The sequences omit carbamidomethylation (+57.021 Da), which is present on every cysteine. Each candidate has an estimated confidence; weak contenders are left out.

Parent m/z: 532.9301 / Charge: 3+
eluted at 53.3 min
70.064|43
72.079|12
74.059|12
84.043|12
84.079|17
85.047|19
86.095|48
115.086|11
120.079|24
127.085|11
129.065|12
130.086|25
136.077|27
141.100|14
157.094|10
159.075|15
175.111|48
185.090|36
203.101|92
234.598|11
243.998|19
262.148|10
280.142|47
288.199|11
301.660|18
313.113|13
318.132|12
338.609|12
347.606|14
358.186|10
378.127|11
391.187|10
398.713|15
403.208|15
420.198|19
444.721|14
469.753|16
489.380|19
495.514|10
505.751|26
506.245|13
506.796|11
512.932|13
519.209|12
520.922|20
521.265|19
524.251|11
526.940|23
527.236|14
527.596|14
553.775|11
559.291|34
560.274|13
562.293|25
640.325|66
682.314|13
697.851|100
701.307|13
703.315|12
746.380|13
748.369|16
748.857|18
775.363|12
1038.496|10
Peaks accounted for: none
Call: no peptide assigned
Neutral mass: 1595.768 Da

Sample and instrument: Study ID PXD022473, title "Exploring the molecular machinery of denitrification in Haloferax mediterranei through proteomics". Species of origin: Haloferax mediterranei ATCC 33500. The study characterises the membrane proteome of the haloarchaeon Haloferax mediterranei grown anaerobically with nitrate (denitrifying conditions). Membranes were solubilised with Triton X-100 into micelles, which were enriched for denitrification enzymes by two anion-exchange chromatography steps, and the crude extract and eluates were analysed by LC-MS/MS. Sample conditions: strain: R-4 (ATCC 33500); material: membrane fraction (detergent micelles); genotype: wild type; treatment: anaerobic with 50 mM nitrate (denitrifying); time: 6 days anaerobic incubation; medium: 20% salt water with 0.5% yeast extract; extract: Triton X-100 solubilised membrane proteins; method: reversed-phase peptide LC, positive ESI QTOF, Auto MS/MS. Cleavage enzyme: trypsin. Fragmentation was carried out by CID.